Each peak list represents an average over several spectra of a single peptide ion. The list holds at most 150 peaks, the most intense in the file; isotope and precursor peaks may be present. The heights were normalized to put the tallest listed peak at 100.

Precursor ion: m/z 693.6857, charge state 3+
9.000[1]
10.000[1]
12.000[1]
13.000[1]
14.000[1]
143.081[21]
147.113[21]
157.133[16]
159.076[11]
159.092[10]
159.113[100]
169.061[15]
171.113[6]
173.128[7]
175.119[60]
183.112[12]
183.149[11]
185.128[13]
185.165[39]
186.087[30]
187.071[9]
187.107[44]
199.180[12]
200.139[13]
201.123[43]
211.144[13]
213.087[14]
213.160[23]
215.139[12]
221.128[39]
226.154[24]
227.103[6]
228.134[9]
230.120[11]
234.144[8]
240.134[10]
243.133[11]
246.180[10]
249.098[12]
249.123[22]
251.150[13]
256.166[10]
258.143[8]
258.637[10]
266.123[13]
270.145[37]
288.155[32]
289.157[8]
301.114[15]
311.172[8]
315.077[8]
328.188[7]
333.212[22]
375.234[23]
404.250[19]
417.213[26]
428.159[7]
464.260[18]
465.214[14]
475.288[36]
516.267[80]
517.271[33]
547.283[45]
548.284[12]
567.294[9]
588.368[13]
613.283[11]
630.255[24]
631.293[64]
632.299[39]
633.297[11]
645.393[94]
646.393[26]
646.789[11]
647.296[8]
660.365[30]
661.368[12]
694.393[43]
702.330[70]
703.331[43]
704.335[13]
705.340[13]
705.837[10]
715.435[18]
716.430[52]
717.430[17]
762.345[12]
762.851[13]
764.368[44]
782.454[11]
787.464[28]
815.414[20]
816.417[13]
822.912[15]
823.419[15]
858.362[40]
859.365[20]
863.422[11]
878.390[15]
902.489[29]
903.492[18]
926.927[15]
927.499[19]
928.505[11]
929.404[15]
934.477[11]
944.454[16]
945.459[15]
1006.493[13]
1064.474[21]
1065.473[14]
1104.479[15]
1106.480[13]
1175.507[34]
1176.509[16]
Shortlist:
  SVTFPKC(cam)EDLDAAGIAASVK (prob. 0.99)
Mods: carbamidomethylation on C7 | Chemical formula: C90H147N23O31S | Calculated mass: 2078.0354 Da | Species: Escherichia coli | Stretches of unproven order: S1-V2, P5-K6, C7-D9
Peak identities:
147.113 → y1
159.113 → a2
187.107 → b2
240.134 → int(ASV-H2O)
246.180 → y2
256.166 → int(IAA)
258.143 → int(ASV)
270.145 → b3-H2O
288.155 → b3
289.157 → b3 isotope
333.212 → y3
404.250 → y4
417.213 → b4-H2O
475.288 → y5
588.368 → y6
630.255 → int(PKC(cam)ED)
645.393 → y7
646.393 → y7 isotope
646.789 → b11++
647.296 → b11++ isotope
660.365 → b6
661.368 → b6 isotope
716.430 → y8
717.430 → y8 isotope
787.464 → y9
822.912 → y16++
823.419 → y16++ isotope
902.489 → y10
903.492 → y10 isotope
1064.474 → b9
1065.473 → b9 isotope

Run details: The specimen is from Escherichia coli. Peptides were fragmented with HCD.